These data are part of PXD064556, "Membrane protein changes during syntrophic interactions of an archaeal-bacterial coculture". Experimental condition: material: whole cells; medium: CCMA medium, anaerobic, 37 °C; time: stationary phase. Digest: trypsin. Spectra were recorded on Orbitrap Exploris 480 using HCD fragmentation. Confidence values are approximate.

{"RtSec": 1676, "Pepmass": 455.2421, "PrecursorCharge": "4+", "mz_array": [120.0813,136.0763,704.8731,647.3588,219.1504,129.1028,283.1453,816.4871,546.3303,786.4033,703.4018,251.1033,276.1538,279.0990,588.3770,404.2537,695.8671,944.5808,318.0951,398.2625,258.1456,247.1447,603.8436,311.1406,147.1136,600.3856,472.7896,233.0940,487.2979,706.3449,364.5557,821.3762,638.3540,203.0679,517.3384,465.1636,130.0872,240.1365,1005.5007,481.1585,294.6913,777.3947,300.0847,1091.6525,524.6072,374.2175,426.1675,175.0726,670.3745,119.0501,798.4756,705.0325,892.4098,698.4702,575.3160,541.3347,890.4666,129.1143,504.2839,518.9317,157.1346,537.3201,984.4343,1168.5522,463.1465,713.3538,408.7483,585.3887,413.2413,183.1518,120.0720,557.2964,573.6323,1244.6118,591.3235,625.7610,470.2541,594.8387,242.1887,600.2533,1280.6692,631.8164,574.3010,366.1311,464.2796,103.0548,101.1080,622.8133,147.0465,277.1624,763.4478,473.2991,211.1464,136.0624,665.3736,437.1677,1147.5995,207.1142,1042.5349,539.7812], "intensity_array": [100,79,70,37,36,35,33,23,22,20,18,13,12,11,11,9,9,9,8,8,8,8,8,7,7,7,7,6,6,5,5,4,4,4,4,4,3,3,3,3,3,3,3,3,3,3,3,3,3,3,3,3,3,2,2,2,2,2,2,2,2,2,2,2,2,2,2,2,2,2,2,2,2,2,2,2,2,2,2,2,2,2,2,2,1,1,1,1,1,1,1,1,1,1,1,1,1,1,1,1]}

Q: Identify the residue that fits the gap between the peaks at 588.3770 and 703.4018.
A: Taking the difference yields 115.0248, in agreement with aspartate (D), residue mass 115.0269.

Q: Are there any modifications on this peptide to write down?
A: Modifications to report: none.

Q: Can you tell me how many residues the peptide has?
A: Its length is 15 residues.

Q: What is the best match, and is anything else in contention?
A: VFYDSDFKLDALKEK (99%)

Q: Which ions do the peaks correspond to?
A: 120.0813 -> Imm-F, 136.0763 -> Imm-Y, 704.8731 -> y(12)²⁺, 647.3588 -> y(11)²⁺, 219.1504 -> a(2), 129.1028 -> y(1)-H2O, 283.1453 -> internal FY-CO, 816.4871 -> y(7), 546.3303 -> y(9)²⁺, 786.4033 -> y(13)²⁺, 703.4018 -> y(6), 251.1033 -> internal YD-CO, 276.1538 -> y(2), 279.0990 -> internal YD, 588.3770 -> y(5), 404.2537 -> y(3), 695.8671 -> y(12)-H2O²⁺, 944.5808 -> y(8), 318.0951 -> internal DSD, 258.1456 -> y(2)-H2O, 247.1447 -> b(2), 603.8436 -> y(10)²⁺, 311.1406 -> internal FY, 147.1136 -> y(1), 472.7896 -> y(8)²⁺, 364.5557 -> y(9)³⁺, 638.3540 -> y(11)-H2O²⁺, 203.0679 -> internal DS, 517.3384 -> y(4), 465.1636 -> internal DSDF, 130.0872 -> y(1)-NH3, 481.1585 -> internal YDSD, 294.6913 -> y(5)²⁺, 777.3947 -> y(13)-H2O²⁺, 300.0847 -> internal DSD-H2O, 1091.6525 -> y(9), 524.6072 -> y(13)³⁺, 426.1675 -> internal FYD, 175.0726 -> internal DS-CO, 798.4756 -> y(7)-H2O, 504.2839 -> internal DFKL, 537.3201 -> y(9)-H2O²⁺, 408.7483 -> y(7)²⁺, 413.2413 -> internal LDAL, 573.6323 -> y(14)³⁺, 470.2541 -> y(12)³⁺, 594.8387 -> y(10)-H2O²⁺, 242.1887 -> internal KL, 366.1311 -> internal YDS, 464.2796 -> y(8)-NH3²⁺, 101.1080 -> Imm-K

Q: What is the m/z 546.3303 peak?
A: m/z 546.3303 is assigned as y(9)²⁺, that is, the last 9 residues (FKLDALKEK), charge 2+.

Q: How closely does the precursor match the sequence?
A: The calculated value is m/z 455.2385, and the resulting error is +8.0 ppm.

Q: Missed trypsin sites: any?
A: Count: 2. Location: after K8 and K13.

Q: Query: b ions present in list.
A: b2.